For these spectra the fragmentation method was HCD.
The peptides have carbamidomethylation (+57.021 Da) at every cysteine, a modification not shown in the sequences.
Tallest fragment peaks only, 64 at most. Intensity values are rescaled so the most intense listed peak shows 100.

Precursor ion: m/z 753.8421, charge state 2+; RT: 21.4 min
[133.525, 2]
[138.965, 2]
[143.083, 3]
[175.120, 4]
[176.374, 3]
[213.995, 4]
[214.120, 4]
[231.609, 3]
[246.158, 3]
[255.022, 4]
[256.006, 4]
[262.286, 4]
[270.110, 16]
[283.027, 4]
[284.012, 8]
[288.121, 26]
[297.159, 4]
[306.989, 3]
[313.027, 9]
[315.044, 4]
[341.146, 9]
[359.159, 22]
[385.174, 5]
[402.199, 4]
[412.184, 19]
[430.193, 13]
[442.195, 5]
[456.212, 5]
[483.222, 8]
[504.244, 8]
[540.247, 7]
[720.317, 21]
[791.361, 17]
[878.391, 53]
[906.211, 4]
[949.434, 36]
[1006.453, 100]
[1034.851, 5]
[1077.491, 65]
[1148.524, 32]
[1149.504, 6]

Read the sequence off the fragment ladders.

Since the precursor at m/z 753.8421 has charge 2+, its neutral mass is 1505.670 Da.

y ions: C-terminus first, starting mass water plus a proton (19.018):
y1 175.120: +156.102 = R
y2 246.158: +71.038 = A
y4 504.244: +258.086 = maybe E + E
y6 720.317: +216.073 = tentatively D + T, or E + S, order unknown
y7 791.361: +71.044 = A
y8 878.391: +87.030 = S
y9 949.434: +71.043 = A
y10 1006.453: +57.019 = G
y11 1077.491: +71.038 = A
y12 1148.524: +71.033 = A
What remains between the final y ion and the whole peptide (MH+)? 358.15 = an unassigned stretch

b-ion ladder, read starting at the N-terminus, from a single proton (1.007):
b? 288.121: +287.114 = tentatively T + W, order unknown
b? 359.159: +71.038 = A
b? 430.193: +71.034 = A

From these steps alone: [287.114 Da]AAAGASA[216.073 Da][258.086 Da]AR.

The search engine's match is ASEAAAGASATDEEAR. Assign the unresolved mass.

The gap of 287.114 is ASE, calculated 287.112.
The gap of 216.073 is TD, calculated 216.075.
The gap of 258.086 is EE, calculated 258.085.
The whole peptide comes to 1505.659 Da, against 1505.670 measured.

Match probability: 99%
Labelled peaks:
143.083	internal AA
175.120	y1
214.120	internal AAA
246.158	y2
270.110	b3-18
288.121	b3
341.146	b4-18
359.159	b4
402.199	a5
412.184	b5-18
430.193	b5
483.222	b6-18
504.244	y4
540.247	b7-18
720.317	y6
791.361	y7
878.391	y8
949.434	y9
1006.453	y10
1077.491	y11
1148.524	y12